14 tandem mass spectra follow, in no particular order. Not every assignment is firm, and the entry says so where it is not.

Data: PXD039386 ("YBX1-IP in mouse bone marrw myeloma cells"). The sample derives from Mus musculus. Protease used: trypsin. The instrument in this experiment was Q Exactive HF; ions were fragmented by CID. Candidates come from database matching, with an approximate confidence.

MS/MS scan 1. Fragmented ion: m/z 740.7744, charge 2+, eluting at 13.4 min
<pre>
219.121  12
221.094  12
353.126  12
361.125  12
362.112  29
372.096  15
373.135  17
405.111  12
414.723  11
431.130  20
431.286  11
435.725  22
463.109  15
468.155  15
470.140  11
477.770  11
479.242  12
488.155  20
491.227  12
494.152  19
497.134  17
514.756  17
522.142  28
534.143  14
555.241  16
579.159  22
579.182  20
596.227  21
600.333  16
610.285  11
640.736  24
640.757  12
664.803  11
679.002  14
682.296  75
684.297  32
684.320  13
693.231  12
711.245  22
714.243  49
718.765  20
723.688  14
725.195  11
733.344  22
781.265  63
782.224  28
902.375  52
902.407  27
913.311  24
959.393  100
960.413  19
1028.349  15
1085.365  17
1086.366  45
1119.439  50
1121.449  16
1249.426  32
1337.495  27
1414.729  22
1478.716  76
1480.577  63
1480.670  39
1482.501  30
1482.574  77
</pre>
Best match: (cam)-SGC(cam)C(cam)GYGPSC(cam)YR
Estimated confidence: 40%
Fragment assignments: 959.393 (y8+) | 682.296 (y5+) | 902.375 (y7+) | 1119.439 (y9+) | 362.112 (b3+) | 522.142 (b4+) | 579.159 (b5+)

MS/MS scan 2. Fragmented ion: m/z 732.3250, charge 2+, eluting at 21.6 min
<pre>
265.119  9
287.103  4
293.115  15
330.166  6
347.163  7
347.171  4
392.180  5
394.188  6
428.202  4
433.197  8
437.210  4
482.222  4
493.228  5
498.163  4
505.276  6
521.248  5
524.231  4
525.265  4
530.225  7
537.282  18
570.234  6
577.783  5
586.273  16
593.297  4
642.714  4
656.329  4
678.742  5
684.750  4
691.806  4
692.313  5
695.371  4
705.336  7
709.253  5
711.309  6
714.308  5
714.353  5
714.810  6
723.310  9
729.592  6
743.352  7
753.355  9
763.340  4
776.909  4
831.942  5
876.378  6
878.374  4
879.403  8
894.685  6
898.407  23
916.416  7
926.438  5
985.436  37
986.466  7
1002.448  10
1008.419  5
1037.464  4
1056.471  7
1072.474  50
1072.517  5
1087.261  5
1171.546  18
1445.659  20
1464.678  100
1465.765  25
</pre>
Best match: YEVSS(-h2o)YTDQFSR
Estimated confidence: 80%
Fragment assignments: 1072.474 (y9+) | 985.436 (y8+) | 898.407 (y7-H2O+) | 1171.546 (y10+) | 537.282 (y4+) | 586.273 (y10++) | 293.115 (b2+) | 753.355 (y6+) | 723.310 (prec-H2O++) | 265.119 (a2+) | 916.416 (y7+) | 530.225 (b5-H2O+) | 711.309 (b6+) | 392.180 (b3+) | 493.228 (y8++)

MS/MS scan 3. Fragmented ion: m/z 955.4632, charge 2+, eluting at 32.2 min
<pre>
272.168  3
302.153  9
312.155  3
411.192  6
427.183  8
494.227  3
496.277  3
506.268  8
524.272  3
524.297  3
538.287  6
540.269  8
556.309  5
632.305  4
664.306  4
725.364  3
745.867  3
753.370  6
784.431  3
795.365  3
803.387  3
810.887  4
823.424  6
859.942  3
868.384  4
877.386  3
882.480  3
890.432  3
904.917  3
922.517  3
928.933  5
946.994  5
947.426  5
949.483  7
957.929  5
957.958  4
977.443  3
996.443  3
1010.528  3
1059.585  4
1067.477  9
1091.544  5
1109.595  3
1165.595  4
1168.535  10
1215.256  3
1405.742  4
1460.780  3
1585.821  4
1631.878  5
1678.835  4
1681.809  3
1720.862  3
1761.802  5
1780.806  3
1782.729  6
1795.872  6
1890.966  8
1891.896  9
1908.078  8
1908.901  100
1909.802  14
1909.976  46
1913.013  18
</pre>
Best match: TGIVNAWTASNYDSKPW
Estimated confidence: 90%
Modified residues: none; Elemental formula: C87H124N22O27; Precursor mass error: +5.9 ppm; Termini: one end was not made by the enzyme
Fragment assignments: 1168.535 (y10+) | 1067.477 (y9+) | 302.153 (y2+) | 556.309 (b6+) | 632.305 (y5+) | 810.887 (y14-H2O++) | 795.365 (y6+) | 996.443 (y8+) | 725.364 (b7-NH3+)

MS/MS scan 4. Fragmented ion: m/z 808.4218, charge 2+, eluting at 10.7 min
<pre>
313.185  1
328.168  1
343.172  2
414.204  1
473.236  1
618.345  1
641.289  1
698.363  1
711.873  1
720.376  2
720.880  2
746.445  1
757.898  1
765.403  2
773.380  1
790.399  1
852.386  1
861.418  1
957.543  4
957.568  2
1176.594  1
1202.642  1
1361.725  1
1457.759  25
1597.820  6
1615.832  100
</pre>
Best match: SAPSASGTPNKETAGLK
Estimated confidence: 90%
Modified residues: none; Elemental formula: C67H114N20O26; Precursor mass error: +4.8 ppm; Termini: one end was not made by the enzyme
Fragment assignments: 1615.832 (prec+) | 1457.759 (y15+) | 957.543 (y9+) | 720.880 (y15-NH3++) | 720.376 (y15-H2O++) | 414.204 (b5+) | 1202.642 (y12+) | 618.345 (y6+) | 852.386 (b10-H2O+) | 641.289 (b8-H2O+) | 746.445 (y7+) | 473.236 (internal NKET)

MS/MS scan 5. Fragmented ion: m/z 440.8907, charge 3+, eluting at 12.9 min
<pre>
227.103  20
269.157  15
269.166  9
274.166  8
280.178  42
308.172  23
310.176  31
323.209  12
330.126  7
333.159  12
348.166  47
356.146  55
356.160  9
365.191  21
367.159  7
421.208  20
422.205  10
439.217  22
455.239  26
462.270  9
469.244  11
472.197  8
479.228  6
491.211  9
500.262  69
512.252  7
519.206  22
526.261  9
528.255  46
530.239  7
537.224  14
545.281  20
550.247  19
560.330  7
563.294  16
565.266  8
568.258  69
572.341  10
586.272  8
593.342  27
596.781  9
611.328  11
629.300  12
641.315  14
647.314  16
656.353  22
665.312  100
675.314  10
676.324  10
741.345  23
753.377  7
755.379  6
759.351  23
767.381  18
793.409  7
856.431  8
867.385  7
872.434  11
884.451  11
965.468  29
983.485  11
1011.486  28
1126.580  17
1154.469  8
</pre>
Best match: (cam)-HLGYKPEEYK
Estimated confidence: 50%
Lower-ranked matches: H(cam)LGYKPEEYK, 35%
Fragment assignments under the best match: 665.312 (y5+) | 568.258 (y4+) | 500.262 (a4+) | 356.146 (internal PEE) | 528.255 (b4+) | 280.178 (a2+) | 310.176 (y2+) | 1011.486 (b8+) | 308.172 (b2+) | 439.217 (y3+) | 519.206 (internal PEEY) | 656.353 (b5+) | 365.191 (b3+) | 227.103 (internal PE) | 421.208 (y3-H2O+) | 550.247 (y4-H2O+) | 1126.580 (y9+) | 333.159 (y5++) | 983.485 (a8+) | 462.270 (internal LGYK) | 793.409 (y6+)

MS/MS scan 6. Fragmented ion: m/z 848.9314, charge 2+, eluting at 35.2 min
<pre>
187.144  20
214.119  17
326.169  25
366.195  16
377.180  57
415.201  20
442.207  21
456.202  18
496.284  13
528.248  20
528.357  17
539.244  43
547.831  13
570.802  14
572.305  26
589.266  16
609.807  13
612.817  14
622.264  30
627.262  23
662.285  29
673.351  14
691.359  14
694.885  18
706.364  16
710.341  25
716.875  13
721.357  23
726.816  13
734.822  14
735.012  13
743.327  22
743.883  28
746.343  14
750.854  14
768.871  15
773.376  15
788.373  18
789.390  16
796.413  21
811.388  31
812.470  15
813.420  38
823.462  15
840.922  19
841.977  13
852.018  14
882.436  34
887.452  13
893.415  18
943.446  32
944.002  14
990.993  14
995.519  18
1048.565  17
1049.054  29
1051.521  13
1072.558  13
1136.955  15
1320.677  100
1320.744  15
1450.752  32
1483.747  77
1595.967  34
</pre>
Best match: (cam)-GVYPDLLATSGDYLR
Estimated confidence: 75%
Fragment assignments: 1320.677 (y12+) | 1483.747 (y13+) | 377.180 (b3+) | 882.436 (y8+) | 811.388 (y7+) | 326.169 (internal PDL) | 710.341 (y6+) | 995.519 (y9+) | 214.119 (b2+) | 589.266 (b5+)

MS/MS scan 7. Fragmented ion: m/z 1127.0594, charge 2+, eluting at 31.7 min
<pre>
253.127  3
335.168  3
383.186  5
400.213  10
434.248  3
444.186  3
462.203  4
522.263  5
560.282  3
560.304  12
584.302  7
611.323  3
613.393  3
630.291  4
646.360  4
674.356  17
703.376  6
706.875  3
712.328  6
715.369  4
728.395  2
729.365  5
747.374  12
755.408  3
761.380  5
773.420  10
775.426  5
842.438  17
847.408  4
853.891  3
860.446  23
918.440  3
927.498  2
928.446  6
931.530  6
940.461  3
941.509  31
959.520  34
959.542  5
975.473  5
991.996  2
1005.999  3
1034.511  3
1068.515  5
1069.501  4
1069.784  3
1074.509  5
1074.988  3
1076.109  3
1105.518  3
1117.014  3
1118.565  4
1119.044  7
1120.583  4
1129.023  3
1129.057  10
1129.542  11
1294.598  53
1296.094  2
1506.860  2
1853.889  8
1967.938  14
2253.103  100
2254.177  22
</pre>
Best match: VSVNPSYLVPESDYTNN(deam)VVR
Estimated confidence: 40%
Lower-ranked matches: VSVNPSYLVPESDYTN(deam)NVVR, 40%; VSVNPSYLVPESDYTNNVVR(cit), 10%
Fragment assignments under the best match: 2253.103 (prec+) | 1294.598 (y11+) | 959.520 (b9+) | 941.509 (b9-H2O+) | 860.446 (b8+) | 842.438 (b8-H2O+) | 1967.938 (y17+) | 747.374 (b7+) | 400.213 (b4+) | 1853.889 (y16+) | 584.302 (b6+) | 703.376 (y6+) | 931.530 (a9+) | 383.186 (b4-NH3+) | 975.473 (y17-H2O++) | 729.365 (b7-H2O+) | 1068.515 (y9+) | 462.203 (internal NPSY) | 918.440 (y16-H2O++)

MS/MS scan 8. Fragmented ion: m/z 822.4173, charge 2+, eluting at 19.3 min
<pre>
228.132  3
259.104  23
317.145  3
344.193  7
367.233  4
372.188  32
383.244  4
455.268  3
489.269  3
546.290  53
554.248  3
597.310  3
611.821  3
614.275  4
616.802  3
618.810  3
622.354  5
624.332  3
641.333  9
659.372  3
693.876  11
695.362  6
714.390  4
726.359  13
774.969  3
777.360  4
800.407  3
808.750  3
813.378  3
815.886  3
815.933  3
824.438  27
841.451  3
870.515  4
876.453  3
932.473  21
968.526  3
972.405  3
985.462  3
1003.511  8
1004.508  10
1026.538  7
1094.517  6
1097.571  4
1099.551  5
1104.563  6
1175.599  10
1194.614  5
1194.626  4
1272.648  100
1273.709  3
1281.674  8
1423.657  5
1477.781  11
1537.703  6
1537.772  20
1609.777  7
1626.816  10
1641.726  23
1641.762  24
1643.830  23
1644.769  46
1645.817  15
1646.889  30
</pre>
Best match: (cam)-SNLPATAGSEIPGGSTK
Estimated confidence: 70%
Fragment assignments: 1272.648 (y14+) | 546.290 (y6+) | 372.188 (b3+) | 1643.830 (prec+) | 259.104 (b2+) | 932.473 (y10+) | 1175.599 (y13+) | 641.333 (b6+) | 1003.511 (y11+) | 344.193 (a3+) | 1104.563 (y12+) | 985.462 (b10+) | 659.372 (y7+) | 317.145 (internal TAGS)

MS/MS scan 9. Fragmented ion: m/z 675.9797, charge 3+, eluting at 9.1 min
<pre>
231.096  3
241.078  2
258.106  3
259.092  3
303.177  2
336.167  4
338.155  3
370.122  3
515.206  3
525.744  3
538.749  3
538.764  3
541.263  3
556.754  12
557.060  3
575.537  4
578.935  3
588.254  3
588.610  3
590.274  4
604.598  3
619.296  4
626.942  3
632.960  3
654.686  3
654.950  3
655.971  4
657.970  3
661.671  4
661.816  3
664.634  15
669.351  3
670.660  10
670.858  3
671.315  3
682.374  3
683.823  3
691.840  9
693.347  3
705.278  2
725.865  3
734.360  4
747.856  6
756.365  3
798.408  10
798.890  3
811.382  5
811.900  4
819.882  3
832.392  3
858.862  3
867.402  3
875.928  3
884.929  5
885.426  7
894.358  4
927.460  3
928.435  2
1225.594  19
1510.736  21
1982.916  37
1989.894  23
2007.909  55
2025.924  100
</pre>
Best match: EEEQQR(cit)LHEREEEQR
Estimated confidence: 25%
Lower-ranked matches: EEEQQRLHEREEEQR at M+1, 10%
Fragment assignments under the best match: 2025.924 (prec+) | 1510.736 (y11+) | 1225.594 (y9+) | 556.754 (y8++) | 691.840 (y10++) | 811.382 (y12-NH3++) | 231.096 (a2+) | 632.960 (y14+++) | 259.092 (b2+) | 370.122 (b3-H2O+) | 241.078 (b2-H2O+) | 303.177 (y2+)

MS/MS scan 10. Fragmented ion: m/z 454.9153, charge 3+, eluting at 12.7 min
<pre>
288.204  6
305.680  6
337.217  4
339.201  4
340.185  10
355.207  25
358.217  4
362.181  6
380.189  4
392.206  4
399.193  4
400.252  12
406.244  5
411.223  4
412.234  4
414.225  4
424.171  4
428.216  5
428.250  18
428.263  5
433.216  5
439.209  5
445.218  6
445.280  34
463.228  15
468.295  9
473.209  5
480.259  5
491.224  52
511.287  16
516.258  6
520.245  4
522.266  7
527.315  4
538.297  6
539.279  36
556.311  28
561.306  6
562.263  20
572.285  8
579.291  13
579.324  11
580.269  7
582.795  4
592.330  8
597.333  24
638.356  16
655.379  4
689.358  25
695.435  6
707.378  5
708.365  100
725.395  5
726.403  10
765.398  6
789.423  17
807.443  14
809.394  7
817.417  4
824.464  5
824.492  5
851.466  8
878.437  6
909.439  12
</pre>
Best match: KLDAQVQ(-nh3)ELHAK
Estimated confidence: 35%
Lower-ranked matches: KLDAQ(-nh3)VQELHAK, 35%
Fragment assignments under the best match: 708.365 (y6+) | 491.224 (internal Q(-nh3)ELH) | 539.279 (b5-NH3+) | 556.311 (b5+) | 355.207 (y3+) | 597.333 (y5+) | 428.250 (b4+) | 789.423 (y7-H2O+) | 638.356 (b6-NH3+) | 807.443 (y7+) | 579.324 (y5-H2O+) | 340.185 (b3-NH3+) | 468.295 (y4+) | 538.297 (b5-H2O+) | 878.437 (b8-NH3+) | 428.216 (internal LDAQ) | 655.379 (b6+) | 339.201 (b3-H2O+) | 411.223 (b4-NH3+)

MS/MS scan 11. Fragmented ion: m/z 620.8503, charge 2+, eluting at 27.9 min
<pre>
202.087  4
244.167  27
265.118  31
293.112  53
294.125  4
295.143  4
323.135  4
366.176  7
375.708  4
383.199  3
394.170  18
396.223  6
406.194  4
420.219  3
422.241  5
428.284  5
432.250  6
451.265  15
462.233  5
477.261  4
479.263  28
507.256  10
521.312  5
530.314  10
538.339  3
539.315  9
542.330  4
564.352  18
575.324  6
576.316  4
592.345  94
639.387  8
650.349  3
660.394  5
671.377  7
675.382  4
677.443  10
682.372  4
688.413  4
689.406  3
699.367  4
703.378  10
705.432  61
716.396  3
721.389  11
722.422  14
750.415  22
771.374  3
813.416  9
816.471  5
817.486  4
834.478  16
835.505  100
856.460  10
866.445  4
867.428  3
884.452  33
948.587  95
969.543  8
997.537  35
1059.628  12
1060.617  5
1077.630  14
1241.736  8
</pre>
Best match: YEILT(-h2o)PNAIPK
Estimated confidence: 90%
Modified residues: dehydration on T5; Elemental formula: C59H93N13O16; Precursor mass error: -0.2 ppm
Fragment assignments: 835.505 (y8+) | 948.587 (y9+) | 293.112 (b2+) | 997.537 (b9+) | 884.452 (b8+) | 265.118 (a2+) | 244.167 (y2+) | 1077.630 (y10+) | 722.422 (y7+) | 1059.628 (y10-H2O+) | 856.460 (a8+) | 530.314 (y10-H2O++) | 539.315 (y10++) | 813.416 (b7+) | 639.387 (y6+) | 969.543 (a9+) | 366.176 (internal T(-h2o)PNA) | 671.377 (a6+) | 396.223 (internal PNAI) | 428.284 (y4+) | 1060.617 (y10-NH3+) | 699.367 (b6+) | 542.330 (y5+) | 406.194 (b3+) | 866.445 (b8-H2O+) | 295.143 (internal T(-h2o)PN) | 817.486 (y8-H2O+) | 867.428 (b8-NH3+)

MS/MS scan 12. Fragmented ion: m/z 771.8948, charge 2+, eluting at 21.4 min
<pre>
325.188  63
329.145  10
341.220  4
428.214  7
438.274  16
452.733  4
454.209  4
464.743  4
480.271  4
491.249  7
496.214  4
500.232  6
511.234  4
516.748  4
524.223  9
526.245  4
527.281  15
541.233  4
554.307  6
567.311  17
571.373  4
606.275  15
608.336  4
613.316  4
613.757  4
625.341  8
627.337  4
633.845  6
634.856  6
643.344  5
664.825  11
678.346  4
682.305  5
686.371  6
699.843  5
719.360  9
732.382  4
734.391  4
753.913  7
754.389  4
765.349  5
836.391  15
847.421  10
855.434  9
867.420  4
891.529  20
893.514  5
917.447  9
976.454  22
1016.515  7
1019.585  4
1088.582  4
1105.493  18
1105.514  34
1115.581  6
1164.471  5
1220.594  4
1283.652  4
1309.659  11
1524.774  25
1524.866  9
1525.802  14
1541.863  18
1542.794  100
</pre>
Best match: (cam)-AAEVVVYEAPQPGR
Estimated confidence: 25%
Lower-ranked matches: AAE(cam)VVVYEAPQPGR, 10%
Fragment assignments under the best match: 1542.794 (prec+) | 527.281 (b5+) | 329.145 (b3+) | 917.447 (y8+) | 625.341 (y6+) | 1016.515 (y9+) | 428.214 (b4+) | 554.307 (y5+) | 1115.581 (y10+) | 608.336 (b6-H2O+) | 754.389 (y7+)

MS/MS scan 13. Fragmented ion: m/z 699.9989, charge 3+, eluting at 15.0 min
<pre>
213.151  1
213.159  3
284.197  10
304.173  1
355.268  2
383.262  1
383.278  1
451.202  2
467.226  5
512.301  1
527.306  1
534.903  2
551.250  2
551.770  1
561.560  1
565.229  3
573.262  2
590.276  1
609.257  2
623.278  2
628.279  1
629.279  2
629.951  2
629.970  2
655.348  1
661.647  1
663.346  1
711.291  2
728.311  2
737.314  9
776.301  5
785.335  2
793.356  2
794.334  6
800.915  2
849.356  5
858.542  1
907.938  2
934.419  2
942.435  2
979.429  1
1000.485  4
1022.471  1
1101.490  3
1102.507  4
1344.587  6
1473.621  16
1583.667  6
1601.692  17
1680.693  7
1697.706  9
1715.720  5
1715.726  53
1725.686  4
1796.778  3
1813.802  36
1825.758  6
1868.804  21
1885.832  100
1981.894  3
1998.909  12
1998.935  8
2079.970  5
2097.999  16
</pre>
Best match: no confident match

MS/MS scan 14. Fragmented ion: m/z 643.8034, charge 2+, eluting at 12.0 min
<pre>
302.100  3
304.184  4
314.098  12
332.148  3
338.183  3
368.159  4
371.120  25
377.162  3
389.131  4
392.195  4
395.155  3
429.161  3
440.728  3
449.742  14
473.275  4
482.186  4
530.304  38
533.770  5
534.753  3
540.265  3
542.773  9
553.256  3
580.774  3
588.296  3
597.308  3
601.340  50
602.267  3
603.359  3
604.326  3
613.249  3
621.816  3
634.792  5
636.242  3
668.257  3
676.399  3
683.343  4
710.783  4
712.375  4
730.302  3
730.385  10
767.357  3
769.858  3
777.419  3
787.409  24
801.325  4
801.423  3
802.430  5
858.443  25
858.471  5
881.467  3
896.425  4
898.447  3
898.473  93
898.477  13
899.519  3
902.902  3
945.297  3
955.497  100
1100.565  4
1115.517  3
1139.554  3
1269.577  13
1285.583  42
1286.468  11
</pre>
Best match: DSE(cam)PAEAGGIQR
Estimated confidence: 70%
Fragment assignments: 898.473 (y9+) | 601.340 (y6+) | 530.304 (y5+) | 371.120 (b3-H2O+) | 449.742 (y9++) | 730.385 (y7+) | 542.773 (y10++) | 634.792 (prec-H2O++) | 533.770 (y10-H2O++) | 712.375 (y7-H2O+) | 389.131 (b3+) | 801.423 (y8+) | 668.257 (b6-H2O+)